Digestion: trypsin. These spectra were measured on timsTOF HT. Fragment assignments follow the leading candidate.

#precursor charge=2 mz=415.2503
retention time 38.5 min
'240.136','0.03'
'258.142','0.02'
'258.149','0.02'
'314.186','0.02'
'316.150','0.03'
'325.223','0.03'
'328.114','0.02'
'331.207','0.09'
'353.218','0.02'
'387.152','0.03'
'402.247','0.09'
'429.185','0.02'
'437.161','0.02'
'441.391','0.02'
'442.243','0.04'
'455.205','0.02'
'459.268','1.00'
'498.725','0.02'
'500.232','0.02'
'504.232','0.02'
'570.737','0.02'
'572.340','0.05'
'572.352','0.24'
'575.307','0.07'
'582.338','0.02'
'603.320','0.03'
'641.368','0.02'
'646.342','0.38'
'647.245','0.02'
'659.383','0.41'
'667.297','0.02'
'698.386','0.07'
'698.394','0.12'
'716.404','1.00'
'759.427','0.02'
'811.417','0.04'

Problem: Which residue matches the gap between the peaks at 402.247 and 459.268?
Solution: Subtraction gives 57.021, which matches the residue mass of glycine (G) (57.021).

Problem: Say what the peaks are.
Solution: 331.21 [y3] | 402.25 [y4] | 459.27 [y5] | 572.35 [y6] | 659.38 [y7] | 716.40 [y8] | 258.14 [b3] | 314.19 [y3-NH3] | 442.24 [y5-NH3] | 641.37 [y7-H2O] | 698.39 [y8-H2O] | 240.14 [b3-H2O] | 353.22 [b4-H2O]

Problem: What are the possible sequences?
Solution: LGSIGAGVR (near certain)

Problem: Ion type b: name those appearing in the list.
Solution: b3.

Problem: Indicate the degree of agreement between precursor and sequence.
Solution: The calculated m/z comes out at 415.2482, for an error of +5.2 ppm.

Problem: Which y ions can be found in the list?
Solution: y3, y4, y5, y6, y7 and y8.

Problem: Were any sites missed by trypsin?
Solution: No missed sites.